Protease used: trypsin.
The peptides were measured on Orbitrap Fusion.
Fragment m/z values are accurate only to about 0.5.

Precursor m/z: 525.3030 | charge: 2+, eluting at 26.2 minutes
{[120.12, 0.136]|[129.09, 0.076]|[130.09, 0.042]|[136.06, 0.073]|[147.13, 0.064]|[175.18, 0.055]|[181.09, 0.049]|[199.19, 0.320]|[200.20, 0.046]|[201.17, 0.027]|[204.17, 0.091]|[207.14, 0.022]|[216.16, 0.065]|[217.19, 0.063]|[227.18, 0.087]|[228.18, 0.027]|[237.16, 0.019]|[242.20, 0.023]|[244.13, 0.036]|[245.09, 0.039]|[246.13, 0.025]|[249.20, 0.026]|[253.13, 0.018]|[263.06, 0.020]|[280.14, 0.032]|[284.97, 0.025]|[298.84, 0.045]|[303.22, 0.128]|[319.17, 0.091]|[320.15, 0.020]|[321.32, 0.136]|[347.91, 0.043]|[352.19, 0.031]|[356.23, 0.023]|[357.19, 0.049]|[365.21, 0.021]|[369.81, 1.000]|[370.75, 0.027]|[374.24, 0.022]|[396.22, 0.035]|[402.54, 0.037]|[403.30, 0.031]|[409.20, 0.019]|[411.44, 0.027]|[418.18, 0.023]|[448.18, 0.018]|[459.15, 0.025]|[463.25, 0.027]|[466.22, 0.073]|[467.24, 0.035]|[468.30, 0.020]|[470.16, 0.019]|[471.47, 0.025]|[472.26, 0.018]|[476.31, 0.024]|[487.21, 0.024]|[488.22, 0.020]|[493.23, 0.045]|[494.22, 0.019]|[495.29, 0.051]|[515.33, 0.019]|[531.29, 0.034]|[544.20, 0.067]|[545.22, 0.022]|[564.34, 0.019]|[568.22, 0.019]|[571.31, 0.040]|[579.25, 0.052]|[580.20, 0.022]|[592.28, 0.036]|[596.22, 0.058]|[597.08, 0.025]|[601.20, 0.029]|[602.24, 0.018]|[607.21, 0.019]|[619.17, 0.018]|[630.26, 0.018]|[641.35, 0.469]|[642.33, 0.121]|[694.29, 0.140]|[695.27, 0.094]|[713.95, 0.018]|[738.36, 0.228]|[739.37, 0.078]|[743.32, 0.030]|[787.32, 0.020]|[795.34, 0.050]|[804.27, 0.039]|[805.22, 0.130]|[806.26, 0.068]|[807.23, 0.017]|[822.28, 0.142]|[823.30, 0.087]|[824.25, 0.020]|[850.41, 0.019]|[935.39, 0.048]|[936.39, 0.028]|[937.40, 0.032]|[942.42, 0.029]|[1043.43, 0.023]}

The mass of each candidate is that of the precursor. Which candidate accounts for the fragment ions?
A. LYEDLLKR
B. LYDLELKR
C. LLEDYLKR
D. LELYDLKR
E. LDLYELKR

LLEDYLKR, labeled C. b and y ions matched: 4 for A, 5 for B, 11 for C, 9 for D and 6 for E.

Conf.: 95%
Peak assignments: 136.06 = imm(Y) | 175.18 = y1 | 199.19 = a2 | 227.18 = b2 | 303.22 = y2 | 356.23 = b3 | 579.25 = y4 | 580.20 = y4 iso1 | 694.29 = y5